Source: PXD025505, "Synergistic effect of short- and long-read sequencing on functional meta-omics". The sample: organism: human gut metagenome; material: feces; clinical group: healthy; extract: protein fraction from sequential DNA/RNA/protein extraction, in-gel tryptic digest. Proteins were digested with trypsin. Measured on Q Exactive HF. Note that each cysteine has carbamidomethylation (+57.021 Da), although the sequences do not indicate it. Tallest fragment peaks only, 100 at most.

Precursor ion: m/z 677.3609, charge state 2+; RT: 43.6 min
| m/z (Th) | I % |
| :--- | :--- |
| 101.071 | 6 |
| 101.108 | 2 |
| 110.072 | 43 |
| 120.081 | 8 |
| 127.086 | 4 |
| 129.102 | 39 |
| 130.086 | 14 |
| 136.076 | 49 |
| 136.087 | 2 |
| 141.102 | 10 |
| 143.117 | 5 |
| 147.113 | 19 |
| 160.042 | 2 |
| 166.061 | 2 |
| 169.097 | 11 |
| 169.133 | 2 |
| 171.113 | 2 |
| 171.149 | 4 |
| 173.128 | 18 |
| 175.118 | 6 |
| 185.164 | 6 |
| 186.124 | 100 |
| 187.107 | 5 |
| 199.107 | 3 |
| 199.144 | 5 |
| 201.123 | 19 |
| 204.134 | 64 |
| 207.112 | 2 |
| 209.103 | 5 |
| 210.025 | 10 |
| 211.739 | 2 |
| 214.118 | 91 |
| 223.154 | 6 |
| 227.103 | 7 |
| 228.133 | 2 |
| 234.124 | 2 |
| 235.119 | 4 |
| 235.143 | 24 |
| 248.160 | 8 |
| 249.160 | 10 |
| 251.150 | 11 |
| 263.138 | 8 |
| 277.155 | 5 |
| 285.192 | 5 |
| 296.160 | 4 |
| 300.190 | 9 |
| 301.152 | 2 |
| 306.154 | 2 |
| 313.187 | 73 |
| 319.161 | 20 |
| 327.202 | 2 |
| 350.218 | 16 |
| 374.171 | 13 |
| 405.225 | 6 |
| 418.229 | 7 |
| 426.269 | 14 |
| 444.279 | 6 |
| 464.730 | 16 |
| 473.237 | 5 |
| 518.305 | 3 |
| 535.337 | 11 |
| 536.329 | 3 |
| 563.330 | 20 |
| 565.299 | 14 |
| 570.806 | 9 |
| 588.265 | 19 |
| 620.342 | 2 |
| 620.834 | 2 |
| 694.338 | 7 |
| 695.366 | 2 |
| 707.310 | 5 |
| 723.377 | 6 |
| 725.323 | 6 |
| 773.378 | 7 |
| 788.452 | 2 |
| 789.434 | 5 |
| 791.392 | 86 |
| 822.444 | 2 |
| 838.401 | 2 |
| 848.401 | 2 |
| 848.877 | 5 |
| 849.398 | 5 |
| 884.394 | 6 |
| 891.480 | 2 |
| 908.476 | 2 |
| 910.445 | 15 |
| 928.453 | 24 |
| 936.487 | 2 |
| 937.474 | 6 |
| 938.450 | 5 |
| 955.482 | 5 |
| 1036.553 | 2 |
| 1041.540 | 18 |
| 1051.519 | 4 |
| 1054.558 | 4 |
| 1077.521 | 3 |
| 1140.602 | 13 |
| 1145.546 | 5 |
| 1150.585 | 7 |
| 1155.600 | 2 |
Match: NVVLHPEFVDGK [99%]
PTMs: none
Error: -1.2 ppm
Share of listed intensity explained: 71%
Bonds covered: 11 of 11
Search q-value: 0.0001
Neutral mass: 1352.707 Da
Order not fixed by the main ion series: none
Labelled peaks: 147.113 [y1]; 204.134 [y2]; 319.161 [y3]; 418.229 [y4]; 565.299 [y5]; 694.338 [y6]; 791.392 [y7]; 928.453 [y8]; 464.730 [y8(2+)]; 1041.540 [y9]; 1140.602 [y10]; 570.806 [y10(2+)]; 620.342 [y11(2+)]; 214.118 [b2]; 313.187 [b3]; 426.269 [b4]; 563.330 [b5]; 936.487 [b8]; 1150.585 [b10]; 129.102 [y1-18]; 130.086 [y1-17]; 187.107 [y2-17]; 301.152 [y3-18]; 773.378 [y7-18]; 910.445 [y8-18]; 296.160 [b3-17]; 186.124 [a2]; 285.192 [a3]; 535.337 [a5]; 171.149 [internal VV-28]; 199.107 [internal PE-28]; 199.144 [internal VV]; 223.154 [internal LH-28]; 227.103 [internal PE]; 235.119 [internal HP]; 251.150 [internal LH]; 350.218 [internal VLH]; 374.171 [internal PEF]; 473.237 [internal PEFV]; 588.265 [internal PEFVD]; 101.108 [imm. K]; 110.072 [imm. H]; 120.081 [imm. F]